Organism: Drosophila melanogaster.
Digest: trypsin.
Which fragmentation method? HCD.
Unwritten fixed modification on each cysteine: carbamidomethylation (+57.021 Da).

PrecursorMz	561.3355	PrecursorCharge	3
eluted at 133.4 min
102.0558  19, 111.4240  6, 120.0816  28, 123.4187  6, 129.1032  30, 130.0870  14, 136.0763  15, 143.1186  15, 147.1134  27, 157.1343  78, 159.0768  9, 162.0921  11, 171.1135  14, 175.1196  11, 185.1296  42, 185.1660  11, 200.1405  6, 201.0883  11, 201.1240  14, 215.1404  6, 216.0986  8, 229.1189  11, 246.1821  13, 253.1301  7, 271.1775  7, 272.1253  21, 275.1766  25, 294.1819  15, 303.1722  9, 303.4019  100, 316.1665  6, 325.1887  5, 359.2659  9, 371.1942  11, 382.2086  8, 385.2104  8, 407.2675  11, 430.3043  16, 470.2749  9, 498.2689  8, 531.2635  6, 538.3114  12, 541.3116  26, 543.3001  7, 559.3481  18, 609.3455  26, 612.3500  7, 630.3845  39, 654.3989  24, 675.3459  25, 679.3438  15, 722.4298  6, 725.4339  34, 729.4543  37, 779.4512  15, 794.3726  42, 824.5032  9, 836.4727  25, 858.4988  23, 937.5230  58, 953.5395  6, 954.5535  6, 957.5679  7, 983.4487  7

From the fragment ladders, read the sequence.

The precursor ion (m/z 561.3355, charge 3+) has a neutral mass of 1680.985 Da.

y series | from C-terminus | start H2O + H+ (19.018):
y1 147.1134: +128.0956 = K
y2 246.1821: +99.0687 = V
y3 359.2659: +113.0838 = L/I
y4 430.3043: +71.0384 = A
y5 559.3481: +129.0438 = E
y6 630.3845: +71.0364 = A
y7 729.4543: +99.0698 = V
y8 858.4988: +129.0445 = E
y9 957.5679: +99.0691 = V
The whole peptide (MH+) lies 724.42 above the last y ion, matching a stretch of undetermined residues

b ladder, starting at 1.007 for a proton, read from the N-terminus:
b2 200.1405: +199.1332 = a gap consistent with A + K
b3 271.1775: +71.0370 = A
b5 470.2749: +199.0974 = a gap consistent with A + Q
b6 541.3116: +71.0367 = A
b7 654.3989: +113.0873 = L/I
b8 725.4339: +71.0350 = A
b9 824.5032: +99.0693 = V
b10 953.5395: +129.0363 = E

Sequence with mass gaps: <199.1332>A<199.0974>ALAVEVAEALVK. Leu and Ile weigh the same, so both are written L.

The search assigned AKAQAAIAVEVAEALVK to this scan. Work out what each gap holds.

AK weighs 199.132, for the gap of 199.1332.
QA weighs 199.096, for the gap of 199.0974.
The whole peptide comes to 1680.977 Da, against 1680.985 measured.

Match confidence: almost certain
Identified fragments:
102.0558  E immonium
129.1032  y1-H2O
130.0870  y1-NH3
147.1134  y1
200.1405  b2
246.1821  y2
271.1775  b3
272.1253  internal AEA
359.2659  y3
371.1942  internal VAEA
382.2086  b4-NH3
385.2104  internal AEAL
430.3043  y4
470.2749  b5
541.3116  b6
559.3481  y5
630.3845  y6
654.3989  b7
725.4339  b8
729.4543  y7
824.5032  b9
858.4988  y8
953.5395  b10
957.5679  y9
Likely interfering peptide: ALTGGIAMLFK (2+, m/z 561.33): b2 185.1296, y2 294.1819, y3 407.2675, y4 538.3114, y5 609.3455, y6 722.4298, y7 779.4512, y8 836.4727, y9 937.5230